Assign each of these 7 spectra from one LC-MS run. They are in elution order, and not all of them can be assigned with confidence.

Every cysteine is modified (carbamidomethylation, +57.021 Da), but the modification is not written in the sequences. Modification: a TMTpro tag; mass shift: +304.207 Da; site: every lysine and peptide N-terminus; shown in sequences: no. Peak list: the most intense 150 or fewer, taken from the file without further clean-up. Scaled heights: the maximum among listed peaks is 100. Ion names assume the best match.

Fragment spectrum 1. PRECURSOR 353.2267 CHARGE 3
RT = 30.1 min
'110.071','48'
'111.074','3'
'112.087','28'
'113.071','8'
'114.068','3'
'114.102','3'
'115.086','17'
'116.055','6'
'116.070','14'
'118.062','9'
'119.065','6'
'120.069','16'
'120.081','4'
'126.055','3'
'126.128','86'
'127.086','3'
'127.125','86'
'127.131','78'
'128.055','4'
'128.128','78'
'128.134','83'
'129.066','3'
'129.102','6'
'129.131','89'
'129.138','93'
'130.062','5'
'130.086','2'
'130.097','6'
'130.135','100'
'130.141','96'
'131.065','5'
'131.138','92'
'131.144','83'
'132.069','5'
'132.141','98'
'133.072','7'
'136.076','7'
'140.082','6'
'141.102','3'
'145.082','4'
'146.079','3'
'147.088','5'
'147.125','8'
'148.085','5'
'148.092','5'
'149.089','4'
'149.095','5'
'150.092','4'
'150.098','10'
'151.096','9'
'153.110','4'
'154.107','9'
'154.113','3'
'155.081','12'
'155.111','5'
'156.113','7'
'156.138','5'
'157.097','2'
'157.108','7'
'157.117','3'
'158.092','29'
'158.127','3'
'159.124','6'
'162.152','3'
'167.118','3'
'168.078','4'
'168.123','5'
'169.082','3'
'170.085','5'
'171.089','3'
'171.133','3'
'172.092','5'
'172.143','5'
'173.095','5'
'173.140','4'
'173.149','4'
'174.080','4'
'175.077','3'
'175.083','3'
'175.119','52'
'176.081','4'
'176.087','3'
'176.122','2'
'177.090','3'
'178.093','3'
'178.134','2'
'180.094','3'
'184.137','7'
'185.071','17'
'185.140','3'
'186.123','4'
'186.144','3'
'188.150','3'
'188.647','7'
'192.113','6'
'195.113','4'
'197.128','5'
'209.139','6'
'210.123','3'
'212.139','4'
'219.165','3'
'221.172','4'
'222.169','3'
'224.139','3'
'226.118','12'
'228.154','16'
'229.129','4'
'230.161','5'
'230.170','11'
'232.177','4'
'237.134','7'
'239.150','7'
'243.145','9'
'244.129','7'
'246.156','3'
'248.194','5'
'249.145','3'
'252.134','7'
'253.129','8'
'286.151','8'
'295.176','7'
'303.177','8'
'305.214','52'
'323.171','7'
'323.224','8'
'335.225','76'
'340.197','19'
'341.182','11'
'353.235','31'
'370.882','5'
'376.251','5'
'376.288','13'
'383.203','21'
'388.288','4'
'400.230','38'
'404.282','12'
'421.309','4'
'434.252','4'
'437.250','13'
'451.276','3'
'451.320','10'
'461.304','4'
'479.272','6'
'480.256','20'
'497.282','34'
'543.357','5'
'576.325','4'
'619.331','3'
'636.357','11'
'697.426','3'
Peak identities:
reporter ion 130.14
reporter ion 132.14
reporter ion 130.14
reporter ion 129.14
reporter ion 131.14
reporter ion 129.13
reporter ion 127.13
reporter ion 126.13
reporter ion 128.13
reporter ion 131.14
reporter ion 127.13
reporter ion 128.13
tag ion 305.21
y1 175.12
y4 400.23
y5 497.28
y1-NH3 158.09
imm. R-NH3 112.09
y4-NH3 383.20
y5-NH3 480.26
a1 376.29
GPA internal 226.12
b1 404.28
y6-NH3 636.36
y1-H2O 157.11
PGPA internal 323.17
PGP internal 252.13
b2-NH3 543.36
y2-NH3 229.13
b4-NH3 697.43
y2 246.16
y5^2 249.15
y1 M+1 176.12
First choice: VRPGPAR via the M+1 peak
Match confidence: 0.90
Alternative assignments: VRPPGAR via the M+1 peak (0.10)
These differ by one swap of neighbours.
Modified residues: only the fixed ones | Elemental formula: C40[13C]7H82N14[15N]2O11 | Backbone bonds with an ion: 5 of 6 | Protein match: Arylsulfatase (Sulf2, Q6ZPV3) | Position in protein: 1-7 | Stretches of unproven order: G4-P5

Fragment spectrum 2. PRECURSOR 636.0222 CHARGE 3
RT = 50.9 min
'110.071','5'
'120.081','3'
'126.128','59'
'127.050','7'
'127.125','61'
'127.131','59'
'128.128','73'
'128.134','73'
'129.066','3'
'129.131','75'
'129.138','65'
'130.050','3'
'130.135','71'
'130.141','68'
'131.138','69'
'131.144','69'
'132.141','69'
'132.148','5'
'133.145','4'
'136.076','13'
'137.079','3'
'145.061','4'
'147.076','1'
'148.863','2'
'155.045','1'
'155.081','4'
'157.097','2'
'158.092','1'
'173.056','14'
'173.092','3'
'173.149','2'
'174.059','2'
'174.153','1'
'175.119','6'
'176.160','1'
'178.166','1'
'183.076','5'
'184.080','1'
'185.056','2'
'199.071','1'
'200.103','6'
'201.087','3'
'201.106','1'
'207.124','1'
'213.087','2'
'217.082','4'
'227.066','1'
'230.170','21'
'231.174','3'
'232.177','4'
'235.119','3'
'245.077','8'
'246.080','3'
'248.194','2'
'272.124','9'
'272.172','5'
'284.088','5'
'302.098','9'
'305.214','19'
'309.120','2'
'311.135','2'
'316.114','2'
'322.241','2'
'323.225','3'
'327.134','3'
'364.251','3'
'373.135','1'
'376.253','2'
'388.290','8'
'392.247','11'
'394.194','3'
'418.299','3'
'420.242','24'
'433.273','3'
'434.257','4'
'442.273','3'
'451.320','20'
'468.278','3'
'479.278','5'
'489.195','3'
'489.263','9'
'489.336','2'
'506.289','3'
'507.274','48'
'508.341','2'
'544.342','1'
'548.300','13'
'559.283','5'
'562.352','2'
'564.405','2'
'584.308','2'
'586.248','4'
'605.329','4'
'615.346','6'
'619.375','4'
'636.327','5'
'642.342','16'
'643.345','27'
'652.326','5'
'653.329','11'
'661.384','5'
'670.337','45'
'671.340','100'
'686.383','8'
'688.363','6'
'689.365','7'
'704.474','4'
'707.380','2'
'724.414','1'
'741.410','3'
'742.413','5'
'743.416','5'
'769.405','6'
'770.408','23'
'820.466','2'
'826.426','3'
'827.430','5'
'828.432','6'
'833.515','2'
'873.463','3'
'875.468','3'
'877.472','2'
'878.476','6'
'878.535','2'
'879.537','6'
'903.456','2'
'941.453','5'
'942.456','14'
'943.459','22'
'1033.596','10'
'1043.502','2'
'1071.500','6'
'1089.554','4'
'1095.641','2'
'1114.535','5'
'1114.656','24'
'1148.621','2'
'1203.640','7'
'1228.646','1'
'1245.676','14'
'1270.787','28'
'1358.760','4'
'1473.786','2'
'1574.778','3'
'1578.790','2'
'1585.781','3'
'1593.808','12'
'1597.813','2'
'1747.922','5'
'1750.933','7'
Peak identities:
reporter ion 129.13
reporter ion 128.13
reporter ion 128.13
reporter ion 130.14
reporter ion 131.14
reporter ion 131.14
reporter ion 132.14
reporter ion 130.14
reporter ion 129.14
reporter ion 127.13
reporter ion 127.13
reporter ion 126.13
tag ion 305.21
y8 1245.68
b2 548.30
y6 1033.60
y1 175.12
b3 661.38
reporter ion 132.15
y2 272.17
y9 1358.76
reporter ion 133.15
y3 704.47
b1 433.27
b5 873.46
b4-NH3 741.41
y4 833.52
y10 1473.79
y7 1148.62
y1-NH3 158.09
y8-NH3 1228.65
First choice: QDLPN[+0.9840]AEEKPR
Match confidence: 0.85
Modified residues: deamidation on N5 | Elemental formula: C70[13C]14H138N18[15N]4O27 | Precursor mass error: -0.3 ppm | Backbone bonds with an ion: 9 of 10 | Protein match: Heat shock protein 105 kDa (Hsph1, Q61699) | Position in protein: 186-196 | Stretches of unproven order: A6-E7

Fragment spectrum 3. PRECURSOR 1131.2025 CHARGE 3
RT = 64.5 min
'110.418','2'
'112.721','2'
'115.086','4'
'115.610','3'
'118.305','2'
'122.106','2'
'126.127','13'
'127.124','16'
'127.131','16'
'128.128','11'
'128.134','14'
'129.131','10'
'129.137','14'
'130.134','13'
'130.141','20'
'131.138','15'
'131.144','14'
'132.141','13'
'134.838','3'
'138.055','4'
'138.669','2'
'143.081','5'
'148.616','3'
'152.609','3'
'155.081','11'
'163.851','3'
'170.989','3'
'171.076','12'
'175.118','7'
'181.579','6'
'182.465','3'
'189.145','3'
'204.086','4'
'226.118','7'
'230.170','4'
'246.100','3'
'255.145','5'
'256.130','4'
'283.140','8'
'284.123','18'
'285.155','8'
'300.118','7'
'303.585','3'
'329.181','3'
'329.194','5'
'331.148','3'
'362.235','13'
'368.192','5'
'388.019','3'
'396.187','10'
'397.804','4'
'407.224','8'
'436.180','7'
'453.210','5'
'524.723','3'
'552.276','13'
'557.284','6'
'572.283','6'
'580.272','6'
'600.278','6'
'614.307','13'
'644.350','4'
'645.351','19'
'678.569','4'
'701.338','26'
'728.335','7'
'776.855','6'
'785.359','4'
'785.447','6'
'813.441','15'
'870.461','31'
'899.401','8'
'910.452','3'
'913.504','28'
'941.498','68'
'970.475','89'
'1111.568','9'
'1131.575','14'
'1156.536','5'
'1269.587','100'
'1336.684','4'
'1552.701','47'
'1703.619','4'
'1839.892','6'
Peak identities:
y13 1269.59
y10 970.48
b8 941.50
y16 1552.70
b7 870.46
a8 913.50
y7 701.34
reporter ion 130.14
b4 645.35
P[+15.9949]P[+15.9949]G internal 284.12
reporter ion 127.12
reporter ion 127.13
b6 813.44
reporter ion 131.14
reporter ion 131.14
reporter ion 128.13
reporter ion 129.14
y6 614.31
reporter ion 126.13
b1 362.24
reporter ion 132.14
reporter ion 130.13
P[+15.9949]G internal 171.08
GP internal 155.08
reporter ion 128.13
reporter ion 129.13
P[+15.9949]GPQ internal 396.19
b10 1111.57
GPQ internal 283.14
GEP[+15.9949] internal 300.12
PQ internal 226.12
y1 175.12
y15^2 728.34
P[+15.9949]GPQGF internal 600.28
y5 557.28
y16^2 776.86
b17 1839.89
a6 785.45
P[+15.9949]GPQG internal 453.21
y3 329.19
y2-NH3 255.15
P[+15.9949]G-CO internal 143.08
y12 1156.54
b12 1336.68
First choice: GP[+15.9949]P[+15.9949]GPAGAP[+15.9949]GPQGFQGNPGEP[+15.9949]GEP[+15.9949]GVSGPMGPR
Match confidence: 0.70

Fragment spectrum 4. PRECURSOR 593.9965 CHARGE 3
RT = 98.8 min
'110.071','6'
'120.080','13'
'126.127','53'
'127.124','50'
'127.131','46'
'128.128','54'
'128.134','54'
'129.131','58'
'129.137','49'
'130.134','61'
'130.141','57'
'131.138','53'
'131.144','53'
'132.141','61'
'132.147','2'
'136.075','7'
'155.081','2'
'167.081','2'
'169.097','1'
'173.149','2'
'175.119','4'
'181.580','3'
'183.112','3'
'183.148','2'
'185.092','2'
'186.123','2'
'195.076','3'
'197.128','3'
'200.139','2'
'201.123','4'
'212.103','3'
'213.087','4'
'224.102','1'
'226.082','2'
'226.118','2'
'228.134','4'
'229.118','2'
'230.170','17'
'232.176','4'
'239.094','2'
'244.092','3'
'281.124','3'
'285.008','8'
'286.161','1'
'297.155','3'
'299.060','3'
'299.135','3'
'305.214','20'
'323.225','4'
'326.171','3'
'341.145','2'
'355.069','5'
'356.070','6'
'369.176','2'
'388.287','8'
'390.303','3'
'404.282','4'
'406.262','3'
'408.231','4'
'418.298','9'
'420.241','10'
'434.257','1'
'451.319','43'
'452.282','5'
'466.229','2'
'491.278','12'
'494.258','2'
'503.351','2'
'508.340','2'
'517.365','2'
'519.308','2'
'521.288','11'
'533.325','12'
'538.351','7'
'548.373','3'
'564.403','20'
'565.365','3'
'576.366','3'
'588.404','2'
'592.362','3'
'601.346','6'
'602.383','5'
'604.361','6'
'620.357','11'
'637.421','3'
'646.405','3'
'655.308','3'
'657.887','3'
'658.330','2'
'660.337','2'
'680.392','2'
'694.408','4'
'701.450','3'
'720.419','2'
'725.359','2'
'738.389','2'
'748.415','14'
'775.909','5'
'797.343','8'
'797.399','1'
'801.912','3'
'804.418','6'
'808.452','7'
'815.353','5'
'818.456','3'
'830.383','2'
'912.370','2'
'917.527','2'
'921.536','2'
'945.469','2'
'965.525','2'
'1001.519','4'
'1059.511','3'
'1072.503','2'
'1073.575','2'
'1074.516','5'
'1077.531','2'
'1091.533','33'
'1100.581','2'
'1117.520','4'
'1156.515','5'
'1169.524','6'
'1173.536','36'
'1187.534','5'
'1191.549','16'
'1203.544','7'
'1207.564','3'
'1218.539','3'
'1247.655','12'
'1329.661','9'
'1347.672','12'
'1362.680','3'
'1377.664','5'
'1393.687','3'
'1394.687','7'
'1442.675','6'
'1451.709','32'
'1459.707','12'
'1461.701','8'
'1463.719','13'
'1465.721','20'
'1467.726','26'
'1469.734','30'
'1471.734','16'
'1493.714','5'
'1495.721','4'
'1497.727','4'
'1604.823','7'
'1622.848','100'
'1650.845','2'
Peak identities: nothing assigned
First choice: unknown

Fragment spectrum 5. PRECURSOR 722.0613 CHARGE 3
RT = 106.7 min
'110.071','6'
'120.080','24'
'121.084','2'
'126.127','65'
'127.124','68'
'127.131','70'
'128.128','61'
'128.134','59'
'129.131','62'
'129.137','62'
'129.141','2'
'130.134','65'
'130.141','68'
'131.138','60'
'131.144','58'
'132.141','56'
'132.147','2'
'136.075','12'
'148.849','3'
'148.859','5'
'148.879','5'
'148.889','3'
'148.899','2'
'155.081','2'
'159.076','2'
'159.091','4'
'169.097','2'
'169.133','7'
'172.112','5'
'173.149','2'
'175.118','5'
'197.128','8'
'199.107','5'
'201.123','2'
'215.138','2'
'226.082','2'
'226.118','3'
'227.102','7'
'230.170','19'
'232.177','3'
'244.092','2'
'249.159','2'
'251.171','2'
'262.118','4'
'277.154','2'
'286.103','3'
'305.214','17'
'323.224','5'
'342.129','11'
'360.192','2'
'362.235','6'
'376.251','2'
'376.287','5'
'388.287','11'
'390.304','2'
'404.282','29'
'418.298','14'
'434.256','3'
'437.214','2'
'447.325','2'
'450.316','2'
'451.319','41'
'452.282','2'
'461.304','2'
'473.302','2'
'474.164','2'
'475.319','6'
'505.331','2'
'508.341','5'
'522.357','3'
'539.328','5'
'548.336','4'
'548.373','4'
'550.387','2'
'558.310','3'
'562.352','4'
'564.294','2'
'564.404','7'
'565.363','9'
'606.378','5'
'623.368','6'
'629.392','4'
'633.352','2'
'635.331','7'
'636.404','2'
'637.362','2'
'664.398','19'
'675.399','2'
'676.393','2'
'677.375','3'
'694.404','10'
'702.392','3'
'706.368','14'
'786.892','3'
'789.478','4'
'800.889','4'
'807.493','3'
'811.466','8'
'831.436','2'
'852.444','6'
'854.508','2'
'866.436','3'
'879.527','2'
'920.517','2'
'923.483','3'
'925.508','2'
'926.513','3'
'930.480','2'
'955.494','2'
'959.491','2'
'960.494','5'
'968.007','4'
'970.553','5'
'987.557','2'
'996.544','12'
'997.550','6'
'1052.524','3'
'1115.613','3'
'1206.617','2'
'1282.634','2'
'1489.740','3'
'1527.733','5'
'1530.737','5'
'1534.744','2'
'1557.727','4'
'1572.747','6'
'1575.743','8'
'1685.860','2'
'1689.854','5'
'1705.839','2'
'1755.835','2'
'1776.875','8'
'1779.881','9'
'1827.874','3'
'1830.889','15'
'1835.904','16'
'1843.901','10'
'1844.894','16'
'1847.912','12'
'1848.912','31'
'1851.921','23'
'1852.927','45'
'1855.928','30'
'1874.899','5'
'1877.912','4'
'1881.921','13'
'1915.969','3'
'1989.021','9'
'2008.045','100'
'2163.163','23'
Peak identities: nothing assigned
First choice: no peptide assigned

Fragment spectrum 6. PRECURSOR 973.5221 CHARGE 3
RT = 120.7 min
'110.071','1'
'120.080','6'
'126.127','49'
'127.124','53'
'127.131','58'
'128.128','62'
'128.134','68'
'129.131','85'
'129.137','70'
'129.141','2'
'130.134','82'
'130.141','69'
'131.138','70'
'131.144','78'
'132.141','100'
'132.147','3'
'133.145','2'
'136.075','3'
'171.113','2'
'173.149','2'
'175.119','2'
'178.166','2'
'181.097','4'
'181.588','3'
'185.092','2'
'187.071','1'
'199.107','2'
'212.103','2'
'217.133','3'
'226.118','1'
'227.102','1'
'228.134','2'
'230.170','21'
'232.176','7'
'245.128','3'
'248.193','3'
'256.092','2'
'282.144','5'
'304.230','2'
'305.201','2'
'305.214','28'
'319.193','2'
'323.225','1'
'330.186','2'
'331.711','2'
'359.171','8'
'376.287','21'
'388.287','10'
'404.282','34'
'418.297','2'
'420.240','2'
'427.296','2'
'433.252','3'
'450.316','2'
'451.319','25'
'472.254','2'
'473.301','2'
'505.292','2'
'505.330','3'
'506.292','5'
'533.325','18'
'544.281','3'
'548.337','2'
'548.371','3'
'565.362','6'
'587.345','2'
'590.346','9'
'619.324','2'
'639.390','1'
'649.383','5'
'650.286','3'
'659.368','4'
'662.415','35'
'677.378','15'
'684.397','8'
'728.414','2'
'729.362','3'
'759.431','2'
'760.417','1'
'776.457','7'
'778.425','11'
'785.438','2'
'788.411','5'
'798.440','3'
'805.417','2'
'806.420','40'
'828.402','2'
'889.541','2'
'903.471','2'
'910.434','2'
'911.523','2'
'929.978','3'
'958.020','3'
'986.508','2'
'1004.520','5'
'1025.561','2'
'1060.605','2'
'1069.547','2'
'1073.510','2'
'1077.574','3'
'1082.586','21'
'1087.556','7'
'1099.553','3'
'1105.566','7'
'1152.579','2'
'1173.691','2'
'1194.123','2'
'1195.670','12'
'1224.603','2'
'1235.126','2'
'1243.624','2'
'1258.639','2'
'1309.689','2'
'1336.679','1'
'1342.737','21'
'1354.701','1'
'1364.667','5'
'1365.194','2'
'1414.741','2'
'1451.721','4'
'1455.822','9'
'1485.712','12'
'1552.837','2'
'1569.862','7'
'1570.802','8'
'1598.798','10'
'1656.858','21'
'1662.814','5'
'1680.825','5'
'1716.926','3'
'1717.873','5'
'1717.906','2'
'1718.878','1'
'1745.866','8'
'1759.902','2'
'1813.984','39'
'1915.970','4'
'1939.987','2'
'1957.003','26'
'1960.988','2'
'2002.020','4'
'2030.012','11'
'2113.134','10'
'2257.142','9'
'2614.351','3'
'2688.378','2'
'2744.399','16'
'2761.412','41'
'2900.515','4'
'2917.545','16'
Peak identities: nothing assigned
First choice: no peptide assigned

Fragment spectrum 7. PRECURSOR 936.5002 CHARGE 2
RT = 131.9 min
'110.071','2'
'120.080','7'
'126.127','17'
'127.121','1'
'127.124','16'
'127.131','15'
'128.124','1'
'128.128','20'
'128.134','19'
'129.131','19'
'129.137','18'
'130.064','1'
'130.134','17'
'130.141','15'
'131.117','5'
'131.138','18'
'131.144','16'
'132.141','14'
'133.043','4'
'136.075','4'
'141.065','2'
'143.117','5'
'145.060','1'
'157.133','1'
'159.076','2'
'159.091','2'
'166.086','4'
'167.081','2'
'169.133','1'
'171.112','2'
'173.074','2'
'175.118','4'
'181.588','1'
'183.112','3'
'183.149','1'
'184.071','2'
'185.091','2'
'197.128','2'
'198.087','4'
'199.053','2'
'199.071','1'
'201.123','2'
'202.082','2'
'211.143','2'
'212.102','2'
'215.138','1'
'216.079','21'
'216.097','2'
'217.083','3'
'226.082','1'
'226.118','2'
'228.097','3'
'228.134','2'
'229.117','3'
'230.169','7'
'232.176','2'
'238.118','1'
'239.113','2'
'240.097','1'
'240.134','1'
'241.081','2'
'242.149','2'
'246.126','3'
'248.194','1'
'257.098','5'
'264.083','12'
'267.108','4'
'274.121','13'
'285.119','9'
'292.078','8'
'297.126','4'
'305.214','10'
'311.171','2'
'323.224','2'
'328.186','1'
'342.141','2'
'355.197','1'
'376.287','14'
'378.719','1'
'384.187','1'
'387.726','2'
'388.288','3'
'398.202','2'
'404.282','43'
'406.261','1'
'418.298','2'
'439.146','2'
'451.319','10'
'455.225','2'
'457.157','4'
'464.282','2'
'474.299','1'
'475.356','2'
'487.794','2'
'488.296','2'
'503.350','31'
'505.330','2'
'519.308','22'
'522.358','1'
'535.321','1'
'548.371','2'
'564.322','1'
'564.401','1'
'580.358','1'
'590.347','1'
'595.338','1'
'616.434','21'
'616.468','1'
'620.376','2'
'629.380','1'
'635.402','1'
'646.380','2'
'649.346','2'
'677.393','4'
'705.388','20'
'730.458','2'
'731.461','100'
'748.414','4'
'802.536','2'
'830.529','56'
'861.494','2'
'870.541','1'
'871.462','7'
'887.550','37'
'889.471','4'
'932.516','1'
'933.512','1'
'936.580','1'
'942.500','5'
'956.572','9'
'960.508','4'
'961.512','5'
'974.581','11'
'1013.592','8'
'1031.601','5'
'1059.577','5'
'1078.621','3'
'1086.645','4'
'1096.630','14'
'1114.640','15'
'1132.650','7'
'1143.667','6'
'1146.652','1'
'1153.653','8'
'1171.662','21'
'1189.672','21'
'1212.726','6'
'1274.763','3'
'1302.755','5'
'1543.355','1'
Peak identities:
b4 731.46
b5 830.53
b1 404.28
b6 887.55
b2 503.35
b3 616.43
b10-H2O 1171.66
b10 1189.67
reporter ion 128.13
reporter ion 128.13
reporter ion 129.13
reporter ion 129.14
reporter ion 131.14
reporter ion 126.13
reporter ion 130.13
reporter ion 131.14
reporter ion 127.12
reporter ion 130.14
reporter ion 127.13
b9-H2O 1114.64
a1 376.29
reporter ion 132.14
LC internal 274.12
CM-CO internal 264.08
b7 974.58
tag ion 305.21
b7-H2O 956.57
b8-H2O 1013.59
CM internal 292.08
imm. F 120.08
b9 1132.65
b8 1031.60
GI-CO internal 143.12
b11 1302.76
imm. C(cam) 133.04
y2 297.13
GTG-H2O internal 198.09
y3 457.16
y1 166.09
a11 1274.76
LD internal 229.12
LC-CO internal 246.13
a5 802.54
GI internal 171.11
GSG-H2O internal 184.07
GT internal 159.08
GTG internal 216.10
a2 475.36
LD-CO internal 201.12
GT-H2O internal 141.07
GSG internal 202.08
y3-H2O 439.15
VLD internal 328.19
reporter ion 128.12
GS internal 145.06
reporter ion 127.12
First choice: VVLDVGSGTGILCMF
Match confidence: 0.99
Modified residues: only the fixed ones | Elemental formula: C77[13C]7H139N17[15N]2O24S2 | Precursor mass error: +0.1 ppm | Backbone bonds with an ion: 14 of 14 | Protein match: Protein arginine N-methyltransferase 1 (Prmt1, Q9JIF0) | Position in protein: 91-105 | Stretches of unproven order: none

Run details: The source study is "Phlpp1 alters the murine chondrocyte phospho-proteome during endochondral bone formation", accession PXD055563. The sample was obtained from Mus musculus. The sample: material: chondrocytes; extract: total protein (unenriched); fraction: 04. Proteolysis: trypsin. The instrument in this experiment was Orbitrap Fusion Lumos.